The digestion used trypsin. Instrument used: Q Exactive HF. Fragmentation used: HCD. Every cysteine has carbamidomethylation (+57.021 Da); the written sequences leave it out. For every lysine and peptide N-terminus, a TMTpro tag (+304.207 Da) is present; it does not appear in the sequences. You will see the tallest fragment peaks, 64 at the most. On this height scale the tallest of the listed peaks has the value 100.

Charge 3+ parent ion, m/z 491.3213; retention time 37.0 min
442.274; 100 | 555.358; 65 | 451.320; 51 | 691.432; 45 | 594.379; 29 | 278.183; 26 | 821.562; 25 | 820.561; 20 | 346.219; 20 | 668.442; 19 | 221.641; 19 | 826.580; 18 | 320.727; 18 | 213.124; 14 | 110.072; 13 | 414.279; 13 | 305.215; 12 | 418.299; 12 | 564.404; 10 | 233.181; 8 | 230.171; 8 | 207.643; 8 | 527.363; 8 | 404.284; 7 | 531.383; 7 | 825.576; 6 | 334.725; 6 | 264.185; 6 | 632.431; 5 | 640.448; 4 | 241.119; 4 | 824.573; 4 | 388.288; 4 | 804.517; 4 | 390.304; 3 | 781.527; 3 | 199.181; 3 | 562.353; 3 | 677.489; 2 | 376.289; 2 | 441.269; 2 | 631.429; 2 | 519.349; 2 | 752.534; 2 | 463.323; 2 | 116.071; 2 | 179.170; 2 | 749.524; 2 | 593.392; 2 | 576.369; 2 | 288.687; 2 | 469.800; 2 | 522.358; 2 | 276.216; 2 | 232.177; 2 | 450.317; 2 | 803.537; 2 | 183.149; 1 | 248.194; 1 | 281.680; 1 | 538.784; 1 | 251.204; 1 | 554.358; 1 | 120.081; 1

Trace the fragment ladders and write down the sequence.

Charge 3+ and m/z 491.3213 put the neutral mass of the precursor at 1470.942 Da.

y series (read from the C-terminus; start 19.018, water plus a proton):
y1 451.320: +432.302 = K(+304.21)
y2 594.379: +143.059 = E(+14.02)
y3 691.432: +97.053 = P
y4 804.517: +113.085 = L/I
From the final y ion to the whole peptide (MH+): 667.43 = a stretch of undetermined residues

The b ladder begins at 1.007 (a proton) and is read from the N-terminus:
b1 442.274: +441.267 = H with the terminal +304.21
b2 555.358: +113.084 = L/I
b3 668.442: +113.084 = L/I
b4 781.527: +113.085 = L/I
The gap from the last b ion to the whole peptide (MH+, less water) is 672.41, which corresponds to a stretch of undetermined residues

The sequence assigned to this spectrum is HLILPE[+14.0157]K, and its computed mass is 1470.942 Da. Caveat: nothing in these steps tells L from I.

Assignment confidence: 90%
Ions assigned:
mz,ion
110.072,imm H
213.124,internal PE[+14.0157]-CO
221.641,b1^2
241.119,internal PE[+14.0157]
278.183,b2^2
288.687,y2-H2O^2
305.215,cleaved tag
334.725,b3^2
346.219,y3^2
414.279,a1
442.274,b1
451.320,y1
527.363,a2
555.358,b2
576.369,y2-H2O
594.379,y2
640.448,a3
668.442,b3
691.432,y3
781.527,b4
804.517,y4